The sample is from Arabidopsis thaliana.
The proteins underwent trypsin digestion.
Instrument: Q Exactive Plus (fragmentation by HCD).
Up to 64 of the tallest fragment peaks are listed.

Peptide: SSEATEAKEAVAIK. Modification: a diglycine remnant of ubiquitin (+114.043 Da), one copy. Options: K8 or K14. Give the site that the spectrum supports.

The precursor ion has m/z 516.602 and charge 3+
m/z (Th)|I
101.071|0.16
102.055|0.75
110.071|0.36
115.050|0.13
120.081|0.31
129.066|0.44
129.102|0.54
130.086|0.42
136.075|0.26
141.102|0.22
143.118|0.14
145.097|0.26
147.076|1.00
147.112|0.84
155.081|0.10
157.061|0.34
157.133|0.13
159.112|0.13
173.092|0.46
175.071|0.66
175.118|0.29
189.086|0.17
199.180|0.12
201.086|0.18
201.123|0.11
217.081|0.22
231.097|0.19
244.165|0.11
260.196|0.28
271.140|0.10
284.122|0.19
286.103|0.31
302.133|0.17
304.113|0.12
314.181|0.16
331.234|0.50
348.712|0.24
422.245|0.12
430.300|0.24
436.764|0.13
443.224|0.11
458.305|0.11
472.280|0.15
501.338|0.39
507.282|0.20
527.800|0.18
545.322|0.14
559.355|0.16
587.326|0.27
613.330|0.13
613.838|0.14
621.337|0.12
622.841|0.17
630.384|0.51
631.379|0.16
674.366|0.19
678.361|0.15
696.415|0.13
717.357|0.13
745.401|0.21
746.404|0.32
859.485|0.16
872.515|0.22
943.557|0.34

The site that agrees with y1 at 147.112, y3 at 331.234 and y6 at 630.384 is K8 and not K14. The modification resides on K8; written in full, SSEATEAK(gg)EAVAIK.

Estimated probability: 0.99
Fragment annotation: y1 at 147.112; y2 at 260.196; y3 at 331.234; y4 at 430.300; y5 at 501.338; y6 at 630.384; y7 at 872.515; y7++ at 436.764; y8 at 943.557; y8++ at 472.280; y10++ at 587.326; y11++ at 622.841; b2 at 175.071; b3 at 304.113; y1-H2O at 129.102; y1-NH3 at 130.086; y9-H2O++ at 527.800; y11-H2O++ at 613.838; y12-H2O++ at 678.361; b2-H2O at 157.061; b3-H2O at 286.103; a2 at 147.076; internal AT-CO at 145.097; internal AT-H2O at 155.081; internal AT at 173.092; internal SE-CO at 189.086; internal EA at 201.086; internal SE at 217.081; internal TE at 231.097; internal EAT-H2O at 284.122; internal EAT at 302.133; internal AK(gg) at 314.181; internal EAK(gg) at 443.224; E immonium at 102.055